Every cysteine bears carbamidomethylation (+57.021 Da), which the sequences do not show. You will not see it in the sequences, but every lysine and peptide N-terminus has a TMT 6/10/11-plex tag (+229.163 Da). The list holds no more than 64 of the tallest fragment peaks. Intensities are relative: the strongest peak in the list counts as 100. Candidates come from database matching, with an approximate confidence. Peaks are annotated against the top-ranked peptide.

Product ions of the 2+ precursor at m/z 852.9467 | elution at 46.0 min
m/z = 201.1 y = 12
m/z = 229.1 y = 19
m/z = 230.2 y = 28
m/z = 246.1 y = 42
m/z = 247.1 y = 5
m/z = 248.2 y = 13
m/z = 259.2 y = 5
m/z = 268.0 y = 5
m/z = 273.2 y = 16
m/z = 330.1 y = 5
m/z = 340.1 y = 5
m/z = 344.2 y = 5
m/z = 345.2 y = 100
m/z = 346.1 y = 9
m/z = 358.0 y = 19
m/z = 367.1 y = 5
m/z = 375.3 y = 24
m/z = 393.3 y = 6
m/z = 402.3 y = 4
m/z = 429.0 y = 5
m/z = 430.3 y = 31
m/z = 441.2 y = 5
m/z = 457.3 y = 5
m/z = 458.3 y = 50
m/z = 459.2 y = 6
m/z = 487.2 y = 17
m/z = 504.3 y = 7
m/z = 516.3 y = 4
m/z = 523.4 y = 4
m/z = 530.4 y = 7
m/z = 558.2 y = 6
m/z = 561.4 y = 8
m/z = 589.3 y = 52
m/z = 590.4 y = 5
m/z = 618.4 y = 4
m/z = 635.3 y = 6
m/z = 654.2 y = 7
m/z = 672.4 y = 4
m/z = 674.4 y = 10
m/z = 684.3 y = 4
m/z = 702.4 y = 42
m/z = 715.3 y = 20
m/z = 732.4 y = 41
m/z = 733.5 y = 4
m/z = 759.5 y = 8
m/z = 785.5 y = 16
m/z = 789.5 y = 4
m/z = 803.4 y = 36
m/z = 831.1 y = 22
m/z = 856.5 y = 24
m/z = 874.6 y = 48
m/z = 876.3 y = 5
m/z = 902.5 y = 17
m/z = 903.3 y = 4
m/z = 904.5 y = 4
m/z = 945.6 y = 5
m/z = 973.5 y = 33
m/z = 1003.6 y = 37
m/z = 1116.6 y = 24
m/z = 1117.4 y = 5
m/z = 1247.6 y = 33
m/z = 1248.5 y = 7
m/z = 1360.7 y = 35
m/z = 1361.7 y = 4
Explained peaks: y(2) +AR at 246.1 | y(3) +E at 375.3 | y(4) +E at 504.3 | y(5) +M at 635.3 | y(6) +P at 732.4 | y(8) +AV at 902.5 | y(9) +T at 1003.6 | y(10) +L at 1116.6 | y(11) +M at 1247.6 | y(12) +I at 1360.7 | b(1) +D at 345.2 | b(2) +I at 458.3 | b(3) +M at 589.3 | b(4) +L at 702.4 | b(5) +T at 803.4 | b(6) +A at 874.6 | b(7) +V at 973.5 | y(2)-NH3 at 229.1 | y(4)-NH3 at 487.2 | y(5)-NH3 at 618.4 | y(6)-NH3 at 715.3 | b(4)-H2O at 684.3 | b(5)-H2O at 785.5 | b(6)-H2O at 856.5 | a(2) at 430.3 | a(3) at 561.4 | a(4) at 674.4 | a(7) at 945.6 | b(2) iso1 at 459.2 | b(3) iso1 at 590.4 | y(6) iso1 at 733.5 | y(8) iso1 at 903.3 | y(10) iso1 at 1117.4 | y(11) iso1 at 1248.5 | y(12) iso1 at 1361.7
Possible identities:
1. DIMLTAVPMEEAR (prob. 0.99)
Mass error: -0.0 ppm; Explained intensity: 78%; Backbone bonds with an ion: 11 of 12; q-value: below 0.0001; Source protein: Cadherin-related family member 5 (Cdhr5, Q8VHF2); Position in protein: 417-429; Species: Mus musculus; Measured neutral mass: 1703.879 Da; Order taken from the database: A12-R13

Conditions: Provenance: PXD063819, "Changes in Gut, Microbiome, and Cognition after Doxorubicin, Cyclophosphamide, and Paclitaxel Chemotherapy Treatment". This one is from Mus musculus. Cleavage enzyme: trypsin. Source instrument: Orbitrap Eclipse. Fragment masses are of low resolution, good to about 0.5 m/z.